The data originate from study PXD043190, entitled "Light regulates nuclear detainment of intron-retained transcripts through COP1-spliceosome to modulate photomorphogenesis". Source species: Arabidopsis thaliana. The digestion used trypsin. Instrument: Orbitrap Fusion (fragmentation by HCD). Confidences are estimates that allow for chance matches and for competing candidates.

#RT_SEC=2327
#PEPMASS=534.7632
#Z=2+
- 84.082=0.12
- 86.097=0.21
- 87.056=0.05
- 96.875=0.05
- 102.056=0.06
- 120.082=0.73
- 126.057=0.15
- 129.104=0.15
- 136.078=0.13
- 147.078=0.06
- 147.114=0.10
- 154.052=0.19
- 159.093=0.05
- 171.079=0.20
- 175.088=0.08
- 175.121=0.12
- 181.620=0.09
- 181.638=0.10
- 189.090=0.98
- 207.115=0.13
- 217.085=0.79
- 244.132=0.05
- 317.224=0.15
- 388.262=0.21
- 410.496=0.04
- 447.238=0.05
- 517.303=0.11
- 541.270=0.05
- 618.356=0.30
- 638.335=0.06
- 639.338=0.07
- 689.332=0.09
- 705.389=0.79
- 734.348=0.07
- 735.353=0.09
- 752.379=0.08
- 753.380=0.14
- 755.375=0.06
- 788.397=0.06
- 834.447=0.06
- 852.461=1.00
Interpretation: SEFSTEAGLK
Estimated confidence: very strong, 99%
Mods: none | Molecular formula: C46H73N11O18 | Monoisotopic mass: 1067.5135 Da | Precursor error: -1.5 ppm | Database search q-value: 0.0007 | Taxon: Arabidopsis thaliana | Precursor neutral mass: 1067.512 Da | Order not fixed by the main ion series: S1-E2, G8-L9
What each peak is:
  147.114 y1
  317.224 y3
  388.262 y4
  517.303 y5
  618.356 y6
  705.389 y7
  852.461 y8
  217.085 b2
  129.104 y1-H2O
  834.447 y8-H2O
  189.090 a2
  84.082 imm(K-NH3)
  86.097 imm(L/I)
  102.056 imm(E)
  120.082 imm(F)